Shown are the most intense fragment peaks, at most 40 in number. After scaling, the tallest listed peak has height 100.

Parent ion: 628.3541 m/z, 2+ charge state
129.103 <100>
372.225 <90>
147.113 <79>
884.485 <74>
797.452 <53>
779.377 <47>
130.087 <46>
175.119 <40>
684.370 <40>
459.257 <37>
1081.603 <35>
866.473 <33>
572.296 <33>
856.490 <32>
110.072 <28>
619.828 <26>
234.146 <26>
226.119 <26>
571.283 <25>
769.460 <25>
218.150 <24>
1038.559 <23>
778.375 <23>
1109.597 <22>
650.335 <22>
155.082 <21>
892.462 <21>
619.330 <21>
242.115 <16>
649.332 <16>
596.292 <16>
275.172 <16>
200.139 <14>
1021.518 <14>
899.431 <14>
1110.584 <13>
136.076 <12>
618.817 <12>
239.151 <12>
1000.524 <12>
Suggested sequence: VRGEEIISPGAK (99%)
Molecular formula: C54H94N16O18
Share of listed intensity explained: 69%
Neutral mass: 1254.694 Da
Residues whose order the peaks leave open: V1-R2, G3-E5
Annotation: 129.103: y_1-H2O, 372.225: y_4, 147.113: y_1, 884.485: b_8, 797.452: b_7, 130.087: y_1-NH3, 684.370: b_6, 459.257: y_5, 1081.603: a_11, 866.473: b_8-H2O, 856.490: a_8, 226.119: internal PGA, 571.283: b_5, 769.460: a_7, 218.150: y_2, 1038.559: b_10, 1109.597: b_11, 155.082: internal PG, 242.115: internal SPG, 275.172: y_3, 200.139: y_2-H2O, 239.151: b_2-NH3, 1000.524: y_10

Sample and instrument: Cleavage enzyme: trypsin. Fragmentation mode: HCD.